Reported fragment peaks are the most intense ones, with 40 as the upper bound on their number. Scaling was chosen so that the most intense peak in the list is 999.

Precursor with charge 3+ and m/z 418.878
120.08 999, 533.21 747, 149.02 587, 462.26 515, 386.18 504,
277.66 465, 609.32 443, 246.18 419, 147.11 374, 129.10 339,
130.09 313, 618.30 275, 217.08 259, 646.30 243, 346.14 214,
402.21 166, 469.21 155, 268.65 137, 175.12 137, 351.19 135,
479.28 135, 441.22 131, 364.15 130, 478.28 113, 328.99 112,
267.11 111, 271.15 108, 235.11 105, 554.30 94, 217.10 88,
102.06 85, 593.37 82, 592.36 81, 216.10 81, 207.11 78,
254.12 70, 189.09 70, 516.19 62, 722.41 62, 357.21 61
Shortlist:
1. NRDM[Oxidation]IFSEVK 99%
Modifications: oxidation on M4
Chemical formula: C53H87N15O18S
Calculated monoisotopic mass: 1253.6074 Da
Intensity explained: 74%
Cleavages seen: 7 of 9
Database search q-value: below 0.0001
Precursor neutral mass: 1253.612 Da
Residues the ladder does not order: N1-R2, S7-E8
Marked peaks:
120.08 999 "imm(F)", 533.21 747 "b4", 149.02 587 "?", 462.26 515 "y4", 386.18 504 "b3",
277.66 465 "?", 609.32 443 "y5", 246.18 419 "y2", 147.11 374 "y1", 129.10 339 "y1-H2O",
130.09 313 "y1-NH3", 618.30 275 "a5", 217.08 259 "int SE", 646.30 243 "b5", 346.14 214 "int FSE-H2O",
402.21 166 "?", 469.21 155 "b4-CH4SO", 268.65 137 "?", 175.12 137 "?", 351.19 135 "?",
479.28 135 "?", 441.22 131 "?", 364.15 130 "int FSE", 478.28 113 "?", 328.99 112 "?",
267.11 111 "b4^2", 271.15 108 "b2", 235.11 105 "int FS", 554.30 94 "?", 217.10 88 "int FS-H2O",
102.06 85 "imm(E)", 593.37 82 "?", 592.36 81 "?", 216.10 81 "?", 207.11 78 "int FS-CO",
254.12 70 "b2-NH3", 189.09 70 "int SE-CO", 516.19 62 "b4-NH3", 722.41 62 "y6", 357.21 61 "y3-H2O"

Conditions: Recorded for this sample: organism: Arabidopsis thaliana; strain: Col-0; material: purified chloroplasts from rosette leaves; time: about 9 weeks after sowing; medium: potting mix, short day (10 h light); extract: PreOmics iST lysis, S-trap tryptic digest. Digestion protease: trypsin. Instrument used: Q Exactive HF. Fragmentation used: HCD.